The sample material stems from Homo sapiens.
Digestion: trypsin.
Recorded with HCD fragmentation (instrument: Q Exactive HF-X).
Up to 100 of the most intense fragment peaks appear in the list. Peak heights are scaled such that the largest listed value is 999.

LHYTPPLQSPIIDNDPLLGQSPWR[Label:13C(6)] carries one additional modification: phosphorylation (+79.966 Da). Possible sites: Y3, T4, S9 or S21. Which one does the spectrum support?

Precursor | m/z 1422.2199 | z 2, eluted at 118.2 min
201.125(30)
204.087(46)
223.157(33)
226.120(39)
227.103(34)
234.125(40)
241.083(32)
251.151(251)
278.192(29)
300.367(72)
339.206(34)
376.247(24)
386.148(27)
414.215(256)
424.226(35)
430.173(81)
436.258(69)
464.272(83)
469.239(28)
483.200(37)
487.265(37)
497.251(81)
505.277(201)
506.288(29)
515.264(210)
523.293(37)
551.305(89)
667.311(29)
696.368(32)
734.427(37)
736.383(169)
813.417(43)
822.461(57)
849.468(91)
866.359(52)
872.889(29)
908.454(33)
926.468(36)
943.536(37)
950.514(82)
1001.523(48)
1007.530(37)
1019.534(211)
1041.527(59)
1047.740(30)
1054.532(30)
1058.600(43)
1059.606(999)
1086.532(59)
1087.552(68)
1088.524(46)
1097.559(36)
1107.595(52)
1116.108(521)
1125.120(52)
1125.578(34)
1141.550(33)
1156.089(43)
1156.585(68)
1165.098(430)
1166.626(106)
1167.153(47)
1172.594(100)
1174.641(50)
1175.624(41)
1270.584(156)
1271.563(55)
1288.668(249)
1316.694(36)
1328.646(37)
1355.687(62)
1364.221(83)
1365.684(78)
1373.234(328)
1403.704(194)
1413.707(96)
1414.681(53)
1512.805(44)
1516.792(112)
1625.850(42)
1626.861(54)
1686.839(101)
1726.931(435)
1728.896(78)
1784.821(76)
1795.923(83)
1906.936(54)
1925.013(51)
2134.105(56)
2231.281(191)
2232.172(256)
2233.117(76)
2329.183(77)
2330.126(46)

Position of the modification: S9. Written out: LHYTPPLQS[Phospho]PIIDNDPLLGQSPWR[Label:13C(6)]. The signal assigned to b(4) at 515.264, b(8) at 950.514 and y(20) 2+ at 1165.098 is compatible with S9 and not with T4. ion(s): b(3) at 414.215, b(4) at 515.264 and y(20) 2+ at 1165.098 | fits: S9 | does not fit: Y3. Fits S9, not S21: y(9) at 1059.606, y(11) at 1288.668 and y(15) at 1726.931.

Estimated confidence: very high
Matched peaks: 223.157 = a(2), 251.151 = b(2), 339.206 = int(PLQ), 414.215 = b(3), 436.258 = int(PPLQ), 464.272 = y(3), 487.265 = a(4), 497.251 = b(4)-H2O, 515.264 = b(4), 551.305 = y(4), 736.383 = y(6), 822.461 = b(7), 849.468 = y(7), 950.514 = b(8), 1019.534 = b(9)-H3PO4, 1054.532 = b(18) 2+, 1059.606 = y(9), 1116.108 = y(20)-H3PO4 2+, 1156.089 = y(20)-H2O 2+, 1156.585 = y(20)-NH3 2+, 1165.098 = y(20) 2+, 1166.626 = y(21)-H3PO4 2+, 1174.641 = y(10), 1288.668 = y(11), 1316.694 = y(23)-H3PO4 2+, 1365.684 = y(23) 2+, 1373.234 = precursor-H3PO4 2+, 1403.704 = y(12), 1413.707 = precursor-NH3 2+, 1516.792 = y(13), 1686.839 = b(15)-H3PO4, 1726.931 = y(15), 1784.821 = b(15), 2329.183 = y(20)